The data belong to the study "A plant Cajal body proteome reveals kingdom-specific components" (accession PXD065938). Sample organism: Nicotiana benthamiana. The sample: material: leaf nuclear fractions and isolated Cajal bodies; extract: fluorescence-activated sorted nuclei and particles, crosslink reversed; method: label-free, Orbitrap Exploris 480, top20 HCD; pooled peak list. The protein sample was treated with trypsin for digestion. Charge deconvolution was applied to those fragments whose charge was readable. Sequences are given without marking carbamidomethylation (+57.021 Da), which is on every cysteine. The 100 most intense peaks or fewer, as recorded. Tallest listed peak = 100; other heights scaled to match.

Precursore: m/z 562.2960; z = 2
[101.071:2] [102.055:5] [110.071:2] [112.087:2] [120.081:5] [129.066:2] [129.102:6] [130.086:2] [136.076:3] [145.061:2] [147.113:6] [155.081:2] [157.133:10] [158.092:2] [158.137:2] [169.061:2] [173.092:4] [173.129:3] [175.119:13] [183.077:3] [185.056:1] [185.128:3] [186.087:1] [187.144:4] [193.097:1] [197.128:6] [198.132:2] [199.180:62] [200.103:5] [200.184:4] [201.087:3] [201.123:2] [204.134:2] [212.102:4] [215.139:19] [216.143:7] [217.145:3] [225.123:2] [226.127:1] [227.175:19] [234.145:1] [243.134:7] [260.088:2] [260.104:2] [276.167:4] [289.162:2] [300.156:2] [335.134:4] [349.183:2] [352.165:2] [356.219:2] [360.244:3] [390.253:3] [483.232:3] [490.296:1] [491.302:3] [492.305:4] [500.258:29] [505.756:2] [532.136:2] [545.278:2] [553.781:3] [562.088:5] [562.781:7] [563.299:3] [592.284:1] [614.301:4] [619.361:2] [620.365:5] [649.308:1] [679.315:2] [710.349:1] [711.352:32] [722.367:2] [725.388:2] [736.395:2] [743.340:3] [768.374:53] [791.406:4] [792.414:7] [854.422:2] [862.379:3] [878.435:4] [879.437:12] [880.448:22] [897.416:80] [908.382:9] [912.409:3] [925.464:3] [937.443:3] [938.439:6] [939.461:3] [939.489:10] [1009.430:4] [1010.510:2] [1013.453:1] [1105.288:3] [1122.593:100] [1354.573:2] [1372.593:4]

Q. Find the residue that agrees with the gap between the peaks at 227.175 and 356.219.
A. Gap 129.044: glutamate (E), residue mass 129.043.

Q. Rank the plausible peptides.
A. LIEGPNPNNR (prob. 99%)

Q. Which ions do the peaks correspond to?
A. 102.06 (Imm-E); 112.09 (Imm-R-NH3); 155.08 (internal GP); 158.09 (y1-NH3); 175.12 (y1); 199.18 (a2); 200.18 (a2 M+1); 212.10 (internal PN); 215.14 (internal IE-CO); 216.14 (internal IE-CO M+1); 225.12 (internal IE-H2O); 227.18 (b2); 243.13 (internal IE); 289.16 (y2); 300.16 (internal IEG); 356.22 (b3); 483.23 (y4-NH3); 500.26 (y4); 505.76 (y9^2); 553.78 (precursor-NH3^2); 614.30 (y5); 711.35 (y6); 768.37 (y7); 897.42 (y8); 1010.51 (y9)

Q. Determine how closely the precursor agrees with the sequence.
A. Expected m/z 562.2964; deviation -0.6 ppm.

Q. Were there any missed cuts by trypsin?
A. It has none.

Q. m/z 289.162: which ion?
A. mz=289.162; ion=y2; description=the last 2 residues (NR), charge 1+